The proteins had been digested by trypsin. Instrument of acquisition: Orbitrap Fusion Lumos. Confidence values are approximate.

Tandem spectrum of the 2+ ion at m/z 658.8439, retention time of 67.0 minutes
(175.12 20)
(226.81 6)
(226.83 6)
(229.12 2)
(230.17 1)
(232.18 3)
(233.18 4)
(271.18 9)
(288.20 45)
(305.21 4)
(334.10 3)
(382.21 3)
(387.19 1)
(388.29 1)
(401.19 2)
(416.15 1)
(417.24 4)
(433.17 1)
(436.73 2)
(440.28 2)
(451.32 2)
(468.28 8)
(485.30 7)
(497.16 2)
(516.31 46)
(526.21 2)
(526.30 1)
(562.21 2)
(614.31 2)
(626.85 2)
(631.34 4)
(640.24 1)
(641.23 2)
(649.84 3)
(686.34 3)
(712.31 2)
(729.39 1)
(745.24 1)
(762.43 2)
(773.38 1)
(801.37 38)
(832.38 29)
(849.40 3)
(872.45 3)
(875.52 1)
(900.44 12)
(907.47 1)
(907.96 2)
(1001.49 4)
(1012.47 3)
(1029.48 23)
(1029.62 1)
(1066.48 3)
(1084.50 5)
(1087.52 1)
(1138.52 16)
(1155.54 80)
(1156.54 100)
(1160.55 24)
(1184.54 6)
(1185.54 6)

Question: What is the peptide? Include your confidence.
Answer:
* [TMTpro]-YW[Dioxidation]DVELR - 90%

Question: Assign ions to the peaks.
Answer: 516.31 is y4, 288.20 is y2, 801.37 is b3, 832.38 is y6-17, 1029.48 is b5, 175.12 is y1, 900.44 is b4, 271.18 is y2-17, 468.28 is b1, 631.34 is y5, 305.21 is tag ion, 1001.49 is a5, 417.24 is y3, 849.40 is y6, 686.34 is b2, 872.45 is a4, 649.84 is parent-18^2, 334.10 is int W[Dioxidation]D, 440.28 is a1, 614.31 is y5-17, 562.21 is int W[Dioxidation]DVE, 229.12 is int VE, 433.17 is int W[Dioxidation]DV, 773.38 is a3

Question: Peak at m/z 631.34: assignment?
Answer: m/z 631.34 is y5: the last 5 residues (DVELR), charge 1+.

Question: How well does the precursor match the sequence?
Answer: The computed m/z is 658.8439; the error is therefore 0.0 ppm.

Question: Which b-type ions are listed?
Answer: b1, b2, b3, b4 and b5.